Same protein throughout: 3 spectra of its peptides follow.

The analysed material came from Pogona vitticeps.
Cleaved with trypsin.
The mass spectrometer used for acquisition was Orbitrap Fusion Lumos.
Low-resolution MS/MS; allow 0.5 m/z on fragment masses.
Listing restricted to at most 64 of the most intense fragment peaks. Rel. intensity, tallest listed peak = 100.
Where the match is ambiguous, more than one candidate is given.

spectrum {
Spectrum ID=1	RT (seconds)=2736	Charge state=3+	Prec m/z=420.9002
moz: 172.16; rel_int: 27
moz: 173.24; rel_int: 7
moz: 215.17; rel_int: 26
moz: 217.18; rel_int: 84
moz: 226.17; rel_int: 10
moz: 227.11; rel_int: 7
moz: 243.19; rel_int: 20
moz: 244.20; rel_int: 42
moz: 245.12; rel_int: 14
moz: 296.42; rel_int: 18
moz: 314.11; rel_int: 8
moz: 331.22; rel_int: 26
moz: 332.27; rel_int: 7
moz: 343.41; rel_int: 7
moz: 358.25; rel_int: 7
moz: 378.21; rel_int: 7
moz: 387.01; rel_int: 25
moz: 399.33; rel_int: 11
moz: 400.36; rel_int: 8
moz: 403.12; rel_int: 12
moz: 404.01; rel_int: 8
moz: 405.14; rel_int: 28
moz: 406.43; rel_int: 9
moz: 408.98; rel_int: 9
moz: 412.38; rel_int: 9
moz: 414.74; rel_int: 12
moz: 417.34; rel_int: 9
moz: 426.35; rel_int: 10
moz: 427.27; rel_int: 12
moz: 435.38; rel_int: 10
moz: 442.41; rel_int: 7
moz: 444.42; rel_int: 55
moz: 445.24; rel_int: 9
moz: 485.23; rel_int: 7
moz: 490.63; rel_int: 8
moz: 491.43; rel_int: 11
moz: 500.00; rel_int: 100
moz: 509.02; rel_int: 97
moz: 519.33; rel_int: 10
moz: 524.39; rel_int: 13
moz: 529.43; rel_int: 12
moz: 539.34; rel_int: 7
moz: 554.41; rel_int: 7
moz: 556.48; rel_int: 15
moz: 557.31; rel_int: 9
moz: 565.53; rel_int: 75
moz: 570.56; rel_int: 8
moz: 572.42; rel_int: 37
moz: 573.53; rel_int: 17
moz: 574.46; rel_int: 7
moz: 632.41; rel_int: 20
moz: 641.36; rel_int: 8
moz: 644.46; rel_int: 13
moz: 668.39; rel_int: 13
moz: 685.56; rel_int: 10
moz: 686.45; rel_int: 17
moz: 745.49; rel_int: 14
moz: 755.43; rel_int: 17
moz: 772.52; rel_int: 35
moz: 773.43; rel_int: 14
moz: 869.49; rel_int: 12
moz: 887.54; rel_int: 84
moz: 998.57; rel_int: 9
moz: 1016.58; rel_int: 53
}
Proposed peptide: MIEDSLKLSPK (confidence 99%)
Ions assigned:
m/z 244.20: y2
m/z 331.22: y3
m/z 572.42: y5
m/z 685.56: y6
m/z 343.41: y6++
m/z 772.52: y7
m/z 387.01: y7++
m/z 887.54: y8
m/z 1016.58: y9
m/z 509.02: y9++
m/z 565.53: y10++
m/z 226.17: y2-H2O
m/z 427.27: y4-NH3
m/z 554.41: y5-H2O
m/z 869.49: y8-H2O
m/z 998.57: y9-H2O
m/z 556.48: y10-H2O++
m/z 217.18: a2
m/z 444.42: y8++ or y4
m/z 573.53: y5 M+1
m/z 773.43: y7 M+1

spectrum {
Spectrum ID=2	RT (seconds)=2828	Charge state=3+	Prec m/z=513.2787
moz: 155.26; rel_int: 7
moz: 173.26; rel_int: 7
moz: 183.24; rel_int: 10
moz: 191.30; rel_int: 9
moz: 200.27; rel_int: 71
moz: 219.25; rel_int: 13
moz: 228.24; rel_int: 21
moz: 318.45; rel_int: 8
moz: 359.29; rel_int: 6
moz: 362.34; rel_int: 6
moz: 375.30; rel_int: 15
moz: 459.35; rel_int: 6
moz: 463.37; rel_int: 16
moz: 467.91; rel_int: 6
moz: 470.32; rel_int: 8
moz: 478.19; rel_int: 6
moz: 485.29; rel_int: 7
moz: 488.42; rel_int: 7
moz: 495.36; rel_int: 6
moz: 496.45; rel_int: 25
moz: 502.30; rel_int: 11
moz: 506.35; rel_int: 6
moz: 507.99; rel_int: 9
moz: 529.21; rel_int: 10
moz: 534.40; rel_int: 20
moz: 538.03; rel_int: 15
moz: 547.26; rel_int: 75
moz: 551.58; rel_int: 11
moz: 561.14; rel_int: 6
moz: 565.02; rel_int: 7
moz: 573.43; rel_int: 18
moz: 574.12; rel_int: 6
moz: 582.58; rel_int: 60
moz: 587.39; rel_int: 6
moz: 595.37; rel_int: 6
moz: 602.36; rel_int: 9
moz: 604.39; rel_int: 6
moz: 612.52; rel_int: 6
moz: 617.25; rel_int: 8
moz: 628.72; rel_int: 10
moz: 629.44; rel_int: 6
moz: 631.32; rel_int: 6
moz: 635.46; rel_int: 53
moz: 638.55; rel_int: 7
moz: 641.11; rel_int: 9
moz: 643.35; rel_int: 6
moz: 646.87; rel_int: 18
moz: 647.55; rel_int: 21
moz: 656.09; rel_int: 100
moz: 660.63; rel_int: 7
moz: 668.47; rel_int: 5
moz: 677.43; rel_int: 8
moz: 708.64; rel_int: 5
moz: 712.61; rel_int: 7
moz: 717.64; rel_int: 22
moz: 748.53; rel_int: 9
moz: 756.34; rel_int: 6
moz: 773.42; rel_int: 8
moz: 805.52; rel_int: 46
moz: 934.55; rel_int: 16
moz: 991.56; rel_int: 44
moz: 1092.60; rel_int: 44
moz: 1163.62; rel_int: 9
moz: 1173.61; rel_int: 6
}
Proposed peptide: NLFATGEGITATSKK (confidence 99%)
Ions assigned:
m/z 362.34: y3
m/z 463.37: y4
m/z 534.40: y5
m/z 635.46: y6
m/z 318.45: y6++
m/z 748.53: y7
m/z 805.52: y8
m/z 934.55: y9
m/z 467.91: y9++
m/z 991.56: y10
m/z 496.45: y10++
m/z 1092.60: y11
m/z 1163.62: y12
m/z 582.58: y12++
m/z 656.09: y13++
m/z 712.61: y14++
m/z 228.24: b2
m/z 375.30: b3
m/z 604.39: b6
m/z 573.43: y12-H2O++
m/z 646.87: y13-H2O++
m/z 587.39: b6-NH3
m/z 773.42: b8-NH3
m/z 200.27: a2
m/z 538.03: y11-H2O++ or b11++
m/z 547.26: b5 or y11++

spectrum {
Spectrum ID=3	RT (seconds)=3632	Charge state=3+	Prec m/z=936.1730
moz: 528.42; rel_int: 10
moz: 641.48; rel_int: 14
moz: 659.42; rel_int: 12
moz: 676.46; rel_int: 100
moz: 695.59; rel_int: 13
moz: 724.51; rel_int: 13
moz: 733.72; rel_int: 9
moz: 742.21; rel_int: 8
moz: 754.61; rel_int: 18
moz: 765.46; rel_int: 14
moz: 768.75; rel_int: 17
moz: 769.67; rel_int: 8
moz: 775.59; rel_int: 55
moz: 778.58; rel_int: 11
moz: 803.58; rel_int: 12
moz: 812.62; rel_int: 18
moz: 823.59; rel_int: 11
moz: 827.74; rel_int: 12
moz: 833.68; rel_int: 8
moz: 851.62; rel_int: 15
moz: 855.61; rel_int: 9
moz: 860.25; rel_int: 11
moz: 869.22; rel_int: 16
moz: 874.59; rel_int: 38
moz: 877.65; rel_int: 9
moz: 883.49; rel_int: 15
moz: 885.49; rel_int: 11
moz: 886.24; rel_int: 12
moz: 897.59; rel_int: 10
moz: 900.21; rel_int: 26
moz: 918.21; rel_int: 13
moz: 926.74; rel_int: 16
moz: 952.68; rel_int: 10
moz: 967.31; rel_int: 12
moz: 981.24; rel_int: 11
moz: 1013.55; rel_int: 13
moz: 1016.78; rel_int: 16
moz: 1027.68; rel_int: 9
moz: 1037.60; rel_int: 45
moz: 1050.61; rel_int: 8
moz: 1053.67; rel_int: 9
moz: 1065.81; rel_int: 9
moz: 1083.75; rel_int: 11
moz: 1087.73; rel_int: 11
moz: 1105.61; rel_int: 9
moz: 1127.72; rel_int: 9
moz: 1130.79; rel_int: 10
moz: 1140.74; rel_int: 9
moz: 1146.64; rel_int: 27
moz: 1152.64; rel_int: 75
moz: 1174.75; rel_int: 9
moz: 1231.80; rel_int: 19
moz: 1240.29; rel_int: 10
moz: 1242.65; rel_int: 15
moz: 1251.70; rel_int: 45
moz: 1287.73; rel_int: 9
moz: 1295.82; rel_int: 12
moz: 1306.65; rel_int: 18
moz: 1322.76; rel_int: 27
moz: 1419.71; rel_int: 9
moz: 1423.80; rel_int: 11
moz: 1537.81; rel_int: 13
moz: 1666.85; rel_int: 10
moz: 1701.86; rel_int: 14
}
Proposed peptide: AKQSLLLEEKENTAVDYVVPVFTGR (confidence 99%)
Ions assigned:
m/z 676.46: y6
m/z 775.59: y7
m/z 874.59: y8
m/z 1037.60: y9
m/z 1152.64: y10
m/z 1251.70: y11
m/z 1322.76: y12
m/z 1423.80: y13
m/z 1537.81: y14
m/z 1666.85: y15
m/z 1083.75: y19++
m/z 1240.29: y22++
m/z 528.42: b5
m/z 641.48: b6
m/z 754.61: b7
m/z 883.49: b8
m/z 1140.74: b10
m/z 778.58: b14++
m/z 885.49: b16++
m/z 967.31: b17++
m/z 1016.78: b18++
m/z 659.42: y6-NH3
m/z 1105.61: b20-H2O++
m/z 855.61: a8

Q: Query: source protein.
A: Myomesin-1 isoform X1 (MYOM1, A0ABM5GB75).